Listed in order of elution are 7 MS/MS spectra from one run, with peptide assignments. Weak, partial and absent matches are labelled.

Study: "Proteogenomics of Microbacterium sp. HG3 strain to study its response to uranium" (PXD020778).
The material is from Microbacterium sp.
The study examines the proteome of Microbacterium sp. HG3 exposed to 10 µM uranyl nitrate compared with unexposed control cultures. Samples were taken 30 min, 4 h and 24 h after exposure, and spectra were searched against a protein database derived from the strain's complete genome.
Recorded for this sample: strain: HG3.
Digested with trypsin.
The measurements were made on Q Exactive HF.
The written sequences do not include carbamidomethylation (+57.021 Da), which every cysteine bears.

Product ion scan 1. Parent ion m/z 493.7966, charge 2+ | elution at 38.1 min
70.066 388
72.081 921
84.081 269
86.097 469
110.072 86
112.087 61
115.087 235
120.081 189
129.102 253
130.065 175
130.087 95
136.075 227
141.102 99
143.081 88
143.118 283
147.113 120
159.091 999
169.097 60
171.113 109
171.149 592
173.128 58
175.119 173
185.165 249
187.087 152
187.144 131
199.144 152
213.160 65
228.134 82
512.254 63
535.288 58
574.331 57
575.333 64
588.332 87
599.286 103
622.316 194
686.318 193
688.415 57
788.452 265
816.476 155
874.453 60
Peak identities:
Imm-V	72.08
Imm-K-NH3	84.08
Imm-L/I	86.10
y(1)-H2O	129.10
y(1)-NH3	130.09
y(1)	147.11
a(2)	171.15
b(2)	199.14
y(5)	588.33
y(7)	788.45
Peptide matches:
1) VVSLAEQIK | 0.90

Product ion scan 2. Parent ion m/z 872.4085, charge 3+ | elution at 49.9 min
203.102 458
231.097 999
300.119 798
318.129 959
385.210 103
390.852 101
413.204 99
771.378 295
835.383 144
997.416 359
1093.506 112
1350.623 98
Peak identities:
a(2)	203.10
b(2)	231.10
b(3)-H2O	300.12
b(3)	318.13
b(4)-H2O	413.20
y(6)-CH4SO	771.38
y(6)	835.38
Peptide matches:
1) TESLPGAHMREELNSQPEM(ox)WTR | 0.60
2) other | 0.40

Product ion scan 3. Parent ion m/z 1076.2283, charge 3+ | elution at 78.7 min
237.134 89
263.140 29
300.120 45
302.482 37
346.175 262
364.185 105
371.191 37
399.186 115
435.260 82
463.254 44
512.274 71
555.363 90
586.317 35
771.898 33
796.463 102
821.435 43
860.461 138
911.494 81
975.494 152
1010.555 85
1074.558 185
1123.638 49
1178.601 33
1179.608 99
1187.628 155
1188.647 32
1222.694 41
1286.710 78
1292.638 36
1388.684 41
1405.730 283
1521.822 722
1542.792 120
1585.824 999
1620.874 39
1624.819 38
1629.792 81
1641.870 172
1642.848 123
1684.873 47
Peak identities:
HV internal	237.13
YV internal	263.14
PSD internal	300.12
b(3)-H2O	346.18
b(3)	364.19
VPSD internal	399.19
a(4)	435.26
b(4)	463.25
PSDVI internal	512.27
y(5)	555.36
b(14)++	771.90
y(8)-CH4SO	796.46
b(15)++	821.44
y(8)	860.46
y(17)++	911.49
y(9)	975.49
y(10)-CH4SO	1010.56
y(10)	1074.56
y(11)-CH4SO	1123.64
b(11)	1178.60
y(11)	1187.63
y(12)	1286.71
b(12)	1292.64
b(13)-NH3	1388.68
b(13)	1405.73
y(15)-CH4SO	1521.82
b(14)	1542.79
y(15)	1585.82
b(15)-NH3	1624.82
b(15)	1641.87
y(16)	1684.87
Peptide matches:
1) LSYVNSDKGITNLHVPSDVIVDASM(ox)PALVR | 0.90

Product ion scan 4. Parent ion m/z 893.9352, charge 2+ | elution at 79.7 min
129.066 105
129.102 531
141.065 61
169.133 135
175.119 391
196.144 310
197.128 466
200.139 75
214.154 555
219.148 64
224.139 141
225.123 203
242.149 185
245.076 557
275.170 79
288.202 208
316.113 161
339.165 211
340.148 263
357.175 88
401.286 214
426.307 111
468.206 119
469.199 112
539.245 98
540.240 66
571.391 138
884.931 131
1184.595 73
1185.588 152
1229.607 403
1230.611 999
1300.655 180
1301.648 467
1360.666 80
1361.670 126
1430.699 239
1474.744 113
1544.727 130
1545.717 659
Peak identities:
b(2)	129.07
y(1)	175.12
ADE internal	316.11
b(5)-H2O	468.21
b(6)-H2O	539.25
precursor-H2O++	884.93
y(10)	1230.61
y(11)	1301.65
Peptide matches:
1) GADEIARAQADGRWDR | 0.85
2) other | 0.15

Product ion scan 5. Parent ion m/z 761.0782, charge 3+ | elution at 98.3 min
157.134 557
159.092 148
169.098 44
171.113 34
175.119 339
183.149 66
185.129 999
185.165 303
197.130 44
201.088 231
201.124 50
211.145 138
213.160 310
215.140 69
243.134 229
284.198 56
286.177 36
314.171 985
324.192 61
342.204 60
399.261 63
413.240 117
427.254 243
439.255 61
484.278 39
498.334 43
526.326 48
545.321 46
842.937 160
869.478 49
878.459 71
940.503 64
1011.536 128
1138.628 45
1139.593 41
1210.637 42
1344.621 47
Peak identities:
a(2)	157.13
Imm-W	159.09
AP internal	169.10
VA internal	171.11
y(1)	175.12
PL-CO internal	183.15
b(2)	185.13
LV-CO internal	185.17
AE internal	201.09
PL internal	211.15
LV internal	213.16
EL-CO internal	215.14
EL internal	243.13
LVA internal	284.20
a(3)	286.18
b(3)	314.17
ELV-H2O internal	324.19
ELV internal	342.20
a(4)	399.26
AELV internal	413.24
b(4)	427.25
PLID internal	439.26
b(5)	526.33
y(4)	545.32
y(14)++	842.94
y(15)++	878.46
y(11)-NH3	1344.62
Peptide matches:
1) LAELVAPLIDDETAREALWR | 0.90

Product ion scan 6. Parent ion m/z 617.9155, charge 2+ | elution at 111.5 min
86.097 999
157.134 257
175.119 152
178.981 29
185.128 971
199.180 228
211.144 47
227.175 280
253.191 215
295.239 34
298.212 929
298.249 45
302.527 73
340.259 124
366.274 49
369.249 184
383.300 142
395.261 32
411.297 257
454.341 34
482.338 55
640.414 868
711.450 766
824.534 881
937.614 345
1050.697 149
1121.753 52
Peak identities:
Imm-L/I	86.10
a(2)	157.13
y(1)	175.12
b(2)	185.13
LL-CO internal	199.18
PL internal	211.14
LL internal	227.18
b(3)	298.21
LLL internal	340.26
LLAA internal	369.25
a(4)	383.30
b(4)	411.30
y(6)	640.41
y(7)	711.45
y(8)	824.53
y(9)	937.61
y(10)	1050.70
Peptide matches:
1) IALLLAPLLAAR | 0.99

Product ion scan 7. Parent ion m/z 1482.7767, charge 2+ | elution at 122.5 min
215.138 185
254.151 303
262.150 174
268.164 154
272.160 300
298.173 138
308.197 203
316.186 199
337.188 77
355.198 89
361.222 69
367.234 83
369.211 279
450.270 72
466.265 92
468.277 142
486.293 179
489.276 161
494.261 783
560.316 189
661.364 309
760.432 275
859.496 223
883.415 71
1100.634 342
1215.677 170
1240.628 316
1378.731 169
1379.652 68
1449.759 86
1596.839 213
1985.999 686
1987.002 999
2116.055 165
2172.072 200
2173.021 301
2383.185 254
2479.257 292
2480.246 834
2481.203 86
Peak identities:
TI internal	215.14
b(3)-H2O	254.15
y(2)	262.15
PLG internal	268.16
b(3)	272.16
PPL internal	308.20
TIT internal	316.19
y(3)	361.22
b(4)-H2O	367.23
b(5)-H2O	468.28
b(5)	486.29
y(5)	489.28
PPLGE internal	494.26
y(6)	560.32
y(7)	661.36
y(8)	760.43
y(9)	859.50
y(11)	1100.63
y(12)	1215.68
y(13)	1378.73
y(14)	1449.76
y(15)	1596.84
y(18)	1986.00
y(18) isotope	1987.00
y(20)	2172.07
y(23)	2479.26
y(23) isotope	2480.25
Peptide matches:
1) VATITPPLGEPYEFAYDQIVVTAGAVSR | 0.99